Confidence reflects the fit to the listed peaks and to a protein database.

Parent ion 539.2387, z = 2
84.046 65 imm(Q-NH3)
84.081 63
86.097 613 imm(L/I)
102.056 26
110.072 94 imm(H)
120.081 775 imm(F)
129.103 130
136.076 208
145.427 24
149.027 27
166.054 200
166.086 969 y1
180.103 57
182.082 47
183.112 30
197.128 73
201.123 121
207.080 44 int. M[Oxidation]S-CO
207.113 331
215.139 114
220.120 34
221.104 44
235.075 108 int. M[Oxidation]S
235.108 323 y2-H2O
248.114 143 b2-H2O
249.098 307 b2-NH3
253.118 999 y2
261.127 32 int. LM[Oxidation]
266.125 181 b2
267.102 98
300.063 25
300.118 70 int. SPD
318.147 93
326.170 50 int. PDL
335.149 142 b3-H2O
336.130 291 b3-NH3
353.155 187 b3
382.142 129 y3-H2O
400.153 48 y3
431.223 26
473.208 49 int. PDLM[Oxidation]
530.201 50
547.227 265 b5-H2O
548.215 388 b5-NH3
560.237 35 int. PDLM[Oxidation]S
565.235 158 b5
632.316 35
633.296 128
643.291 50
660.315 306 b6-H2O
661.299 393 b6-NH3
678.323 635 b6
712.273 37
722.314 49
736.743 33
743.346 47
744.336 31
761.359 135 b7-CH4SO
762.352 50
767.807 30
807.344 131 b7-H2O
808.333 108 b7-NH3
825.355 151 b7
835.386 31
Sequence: QHSPDLM[Oxidation]SF (confidence 0.99)
Modifications: oxidation on M7; Molecular formula: C46H68N12O16S; Backbone bonds with an ion: 6 of 8; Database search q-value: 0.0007; Protein's organism: Homo sapiens; Observed mass: 1076.463 Da; Stretches of unproven order: Q1-H2, P4-D5

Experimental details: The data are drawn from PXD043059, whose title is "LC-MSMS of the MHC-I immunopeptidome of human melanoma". Sample from Homo sapiens. The sample: extract: MHC class I immunoprecipitated peptides. These peptides were analyzed without prior protease digestion. The instrument was orbitrap.